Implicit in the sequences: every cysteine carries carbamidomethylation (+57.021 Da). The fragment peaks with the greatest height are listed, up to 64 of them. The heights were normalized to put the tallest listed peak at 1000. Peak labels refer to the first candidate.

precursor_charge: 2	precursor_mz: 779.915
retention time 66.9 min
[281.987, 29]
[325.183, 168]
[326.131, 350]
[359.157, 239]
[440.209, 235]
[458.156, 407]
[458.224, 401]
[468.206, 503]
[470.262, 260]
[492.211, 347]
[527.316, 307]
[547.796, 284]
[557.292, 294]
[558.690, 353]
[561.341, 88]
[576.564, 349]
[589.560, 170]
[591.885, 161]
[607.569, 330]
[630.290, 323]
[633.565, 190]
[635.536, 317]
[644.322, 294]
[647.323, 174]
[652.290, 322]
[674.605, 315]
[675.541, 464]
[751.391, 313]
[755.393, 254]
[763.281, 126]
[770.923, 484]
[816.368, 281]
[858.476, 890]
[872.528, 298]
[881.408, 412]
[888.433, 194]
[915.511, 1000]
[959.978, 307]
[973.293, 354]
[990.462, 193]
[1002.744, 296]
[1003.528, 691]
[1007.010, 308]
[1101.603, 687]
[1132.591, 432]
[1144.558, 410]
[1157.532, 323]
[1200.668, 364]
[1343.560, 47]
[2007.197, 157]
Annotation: y9 = 915.511, y8 = 858.476, y11 = 1101.603, precursor-H2O 2+ = 770.923, b5 = 458.224, y12 = 1200.668, b6 = 557.292, b7 = 644.322, b4 = 359.157, b5-H2O = 440.209
Possible sequences:
1) VDGSVVSGPSLSDLVK: 0.90
Mods: none
Formula: C67H115N17O25
Theoretical neutral mass: 1557.8250 Da
Backbone bonds with an ion: 5 of 15
Neutral mass: 1557.815 Da

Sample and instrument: The digestion used trypsin. Instrument: timsTOF Pro.